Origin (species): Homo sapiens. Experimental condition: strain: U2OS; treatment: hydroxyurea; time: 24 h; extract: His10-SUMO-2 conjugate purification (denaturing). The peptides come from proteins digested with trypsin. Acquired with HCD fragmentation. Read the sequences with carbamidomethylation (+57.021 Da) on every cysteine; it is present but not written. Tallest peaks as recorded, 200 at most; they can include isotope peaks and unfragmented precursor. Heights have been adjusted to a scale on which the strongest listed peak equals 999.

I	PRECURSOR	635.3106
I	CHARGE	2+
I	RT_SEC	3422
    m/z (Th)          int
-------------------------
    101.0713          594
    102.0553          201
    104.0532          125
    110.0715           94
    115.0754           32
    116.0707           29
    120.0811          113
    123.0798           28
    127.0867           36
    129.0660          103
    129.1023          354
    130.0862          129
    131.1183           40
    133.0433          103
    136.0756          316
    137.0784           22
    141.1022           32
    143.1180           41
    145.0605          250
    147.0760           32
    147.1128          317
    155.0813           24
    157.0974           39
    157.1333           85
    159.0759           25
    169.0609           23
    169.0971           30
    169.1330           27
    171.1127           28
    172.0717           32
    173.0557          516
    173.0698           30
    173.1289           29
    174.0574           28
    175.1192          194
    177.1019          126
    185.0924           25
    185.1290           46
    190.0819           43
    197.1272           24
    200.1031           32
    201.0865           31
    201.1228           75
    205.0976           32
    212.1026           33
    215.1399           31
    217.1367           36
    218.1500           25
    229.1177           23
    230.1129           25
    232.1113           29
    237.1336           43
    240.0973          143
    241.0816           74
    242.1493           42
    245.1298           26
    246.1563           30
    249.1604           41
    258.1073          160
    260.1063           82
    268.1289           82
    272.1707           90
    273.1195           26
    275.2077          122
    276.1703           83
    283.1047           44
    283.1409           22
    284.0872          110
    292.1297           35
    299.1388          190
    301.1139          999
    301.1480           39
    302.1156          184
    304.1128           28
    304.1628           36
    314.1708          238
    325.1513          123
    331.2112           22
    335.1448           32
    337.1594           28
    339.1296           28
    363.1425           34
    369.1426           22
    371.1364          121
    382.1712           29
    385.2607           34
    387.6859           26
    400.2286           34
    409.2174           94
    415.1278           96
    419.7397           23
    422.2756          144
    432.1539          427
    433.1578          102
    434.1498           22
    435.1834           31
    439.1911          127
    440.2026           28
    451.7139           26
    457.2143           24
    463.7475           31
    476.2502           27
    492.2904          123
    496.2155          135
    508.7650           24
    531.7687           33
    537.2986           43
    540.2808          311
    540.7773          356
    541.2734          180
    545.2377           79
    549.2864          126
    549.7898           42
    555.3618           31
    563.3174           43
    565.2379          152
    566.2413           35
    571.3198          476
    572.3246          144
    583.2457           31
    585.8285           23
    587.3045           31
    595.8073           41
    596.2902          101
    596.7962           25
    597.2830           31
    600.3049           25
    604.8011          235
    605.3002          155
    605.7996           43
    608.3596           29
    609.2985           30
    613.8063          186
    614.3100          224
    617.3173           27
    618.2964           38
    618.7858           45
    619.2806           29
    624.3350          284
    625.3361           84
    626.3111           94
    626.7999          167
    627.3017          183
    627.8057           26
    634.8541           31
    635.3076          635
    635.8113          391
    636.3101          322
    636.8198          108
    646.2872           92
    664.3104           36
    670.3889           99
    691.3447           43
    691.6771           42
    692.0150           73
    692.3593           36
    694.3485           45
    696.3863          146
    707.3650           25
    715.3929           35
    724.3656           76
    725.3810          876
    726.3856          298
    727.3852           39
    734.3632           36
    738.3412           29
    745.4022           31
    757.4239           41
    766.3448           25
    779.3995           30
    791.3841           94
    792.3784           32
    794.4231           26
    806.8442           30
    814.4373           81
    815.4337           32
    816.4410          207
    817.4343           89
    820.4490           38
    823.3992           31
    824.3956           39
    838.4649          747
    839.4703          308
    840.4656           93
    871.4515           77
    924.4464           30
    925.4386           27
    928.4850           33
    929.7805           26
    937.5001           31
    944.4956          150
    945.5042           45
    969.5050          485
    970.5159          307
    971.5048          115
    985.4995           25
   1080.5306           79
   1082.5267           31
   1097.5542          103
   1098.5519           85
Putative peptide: [Carbamyl]-EQMLTSDFKK
ID confidence: 99%
Competing matches: none found
Mods: carbamylation on the N-terminus | Calculated mass: 1268.6071 Da | Intensity explained: 56% | Bonds covered: 9 of 9 | From protein: Mis18-binding protein 1 (MIS18BP1, Q6P0N0)
Peaks accounted for: 101.0713 is imm(Q), 102.0553 is imm(E), 104.0532 is imm(M), 120.0811 is imm(F), 129.1023 is y1-H2O, 130.0862 is y1-NH3, 145.0605 is a1, 147.1128 is y1, 173.0557 is b1, 174.0574 is b1+i, 197.1272 is internal LT-H2O, 215.1399 is internal LT, 217.1367 is internal ML-CO, 232.1113 is internal QM-CO, 245.1298 is internal ML, 260.1063 is internal QM, 273.1195 is a2, 275.2077 is y2, 276.1703 is internal FK, 283.1047 is b2-H2O, 284.0872 is b2-NH3, 301.1139 is b2, 302.1156 is b2+i, 304.1128 is internal TSD, 415.1278 is b3-NH3, 419.7397 is y7^2, 422.2756 is y3, 432.1539 is b3, 433.1578 is b3+i, 476.2502 is y8-H2O^2, 537.2986 is y4, 540.2808 is y9-H2O^2, 540.7773 is y9-NH3^2, 545.2377 is b4, 549.2864 is y9^2, 549.7898 is y9^2+i, 624.3350 is y5, 625.3361 is y5+i, 626.3111 is prec-H2O^2, 626.7999 is prec-NH3^2, 627.3017 is prec-NH3^2+i, 627.8057 is prec-NH3^2+2i, 635.3076 is prec^2, 635.8113 is prec^2+i, 636.3101 is prec^2+2i, 646.2872 is b5, 707.3650 is y6-H2O, 725.3810 is y6, 726.3856 is y6+i, 727.3852 is y6+2i, 820.4490 is y7-H2O, 838.4649 is y7, 839.4703 is y7+i, 969.5050 is y8, 970.5159 is y8+i, 1080.5306 is y9-NH3, 1097.5542 is y9, 1098.5519 is y9+i